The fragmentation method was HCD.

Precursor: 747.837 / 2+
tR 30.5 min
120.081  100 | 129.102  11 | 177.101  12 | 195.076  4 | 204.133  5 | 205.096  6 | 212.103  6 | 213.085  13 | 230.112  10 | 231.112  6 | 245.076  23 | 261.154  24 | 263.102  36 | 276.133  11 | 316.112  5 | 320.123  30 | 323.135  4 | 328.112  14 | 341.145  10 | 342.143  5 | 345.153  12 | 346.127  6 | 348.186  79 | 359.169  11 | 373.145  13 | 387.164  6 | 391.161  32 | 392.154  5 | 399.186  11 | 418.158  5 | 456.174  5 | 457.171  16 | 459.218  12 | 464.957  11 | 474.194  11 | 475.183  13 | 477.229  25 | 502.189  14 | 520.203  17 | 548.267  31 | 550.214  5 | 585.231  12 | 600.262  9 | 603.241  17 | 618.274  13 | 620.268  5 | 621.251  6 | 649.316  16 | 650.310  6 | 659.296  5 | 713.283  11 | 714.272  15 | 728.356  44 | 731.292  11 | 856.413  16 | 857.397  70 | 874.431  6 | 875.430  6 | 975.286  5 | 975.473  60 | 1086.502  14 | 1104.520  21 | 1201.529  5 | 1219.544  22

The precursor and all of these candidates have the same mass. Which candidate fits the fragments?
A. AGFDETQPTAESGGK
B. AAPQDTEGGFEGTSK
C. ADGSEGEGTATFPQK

Answer: A
Matched b and y ions by option: 14 for A, 0 for B and 0 for C.

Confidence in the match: firm
Interpreted peaks: 120.081 = immonium F, 129.102 = y(1)-18, 177.101 = int GF-28, 204.133 = y(2), 205.096 = int GF, 212.103 = int TQ-18, 230.112 = int TQ, 245.076 = int DE, 261.154 = y(3), 263.102 = int FD, 276.133 = b(3), 320.123 = int GFD, 328.112 = int DET-18, 346.127 = int DET, 348.186 = y(4), 373.145 = b(4)-18, 391.161 = b(4), 399.186 = int PTAE, 459.218 = y(5)-18, 477.229 = y(5), 502.189 = b(5)-18, 520.203 = b(5), 548.267 = y(6), 603.241 = b(6)-18, 621.251 = b(6), 649.316 = y(7), 728.356 = y(8)-18, 731.292 = b(7)-18, 856.413 = y(9)-18, 857.397 = y(9)-17, 874.431 = y(9), 875.430 = y(9) iso1, 975.473 = y(10), 1086.502 = y(11)-18, 1104.520 = y(11), 1201.529 = y(12)-18, 1219.544 = y(12)